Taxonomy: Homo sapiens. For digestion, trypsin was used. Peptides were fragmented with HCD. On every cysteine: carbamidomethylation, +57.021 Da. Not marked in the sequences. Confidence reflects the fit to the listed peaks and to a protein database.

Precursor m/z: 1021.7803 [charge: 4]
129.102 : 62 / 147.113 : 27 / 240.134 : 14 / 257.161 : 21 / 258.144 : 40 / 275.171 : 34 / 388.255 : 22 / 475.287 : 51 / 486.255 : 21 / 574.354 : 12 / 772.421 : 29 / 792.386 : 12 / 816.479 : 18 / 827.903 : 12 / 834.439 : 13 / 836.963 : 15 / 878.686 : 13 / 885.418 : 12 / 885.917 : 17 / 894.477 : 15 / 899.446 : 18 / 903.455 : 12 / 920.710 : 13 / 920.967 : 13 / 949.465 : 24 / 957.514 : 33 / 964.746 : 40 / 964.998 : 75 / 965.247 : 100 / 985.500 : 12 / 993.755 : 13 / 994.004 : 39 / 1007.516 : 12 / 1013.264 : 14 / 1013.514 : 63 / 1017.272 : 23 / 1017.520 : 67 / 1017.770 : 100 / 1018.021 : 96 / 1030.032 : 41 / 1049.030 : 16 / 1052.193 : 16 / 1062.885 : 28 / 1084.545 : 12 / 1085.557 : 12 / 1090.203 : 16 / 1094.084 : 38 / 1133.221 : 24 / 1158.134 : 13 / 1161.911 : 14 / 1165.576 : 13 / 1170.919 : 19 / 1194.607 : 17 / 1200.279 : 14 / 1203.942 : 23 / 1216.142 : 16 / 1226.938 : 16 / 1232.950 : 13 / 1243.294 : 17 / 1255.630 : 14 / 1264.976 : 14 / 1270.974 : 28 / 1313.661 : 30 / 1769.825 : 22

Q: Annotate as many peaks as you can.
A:
- 147.113: y1 +K
- 275.171: y2 +Q
- 388.255: y3 +L
- 475.287: y4 +S
- 574.354: y5 +V
- 816.479: y7 +EL
- 836.963: y14++
- 894.477: y15++ +D
- 1030.032: y18++ +AAE
- 1094.084: y19++ +K
- 1158.134: y20++ +K
- 772.421: y20+++
- 834.439: y22+++ +AD
- 1200.279: y32+++
- 1243.294: y33+++ +E
- 964.746: y34++++ +K
- 486.255: b4
- 899.446: b8
- 1255.630: b11 +RAE
- 792.386: b14++ +QAE
- 827.903: b15++ +A
- 1769.825: b16 +D
- 885.418: b16++
- 949.465: b17++ +K
- 1013.514: b18++ +K
- 1049.030: b19++ +A
- 1084.545: b20++ +A
- 1090.203: b29+++
- 1133.221: b30+++ +E
- 1170.919: b31+++ +L
- 1203.942: b32+++ +V
- 1232.950: b33+++ +S
- 129.102: y1-H2O
- 257.161: y2-H2O
- 258.144: y2-NH3
- 1017.272: parent-H2O++++
- 1017.520: parent-NH3++++
- 885.917: b16++ 13C
- 964.998: y34++++ 13C
- 965.247: y34++++ 13C2
- 1017.770: parent-NH3++++ 13C
- 1018.021: parent-NH3++++ 13C2

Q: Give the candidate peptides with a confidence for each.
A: LDKENALDRAEQAEADKKAAEDRSKQLEDELVSLQK
Certainty: 99%
Other contenders: none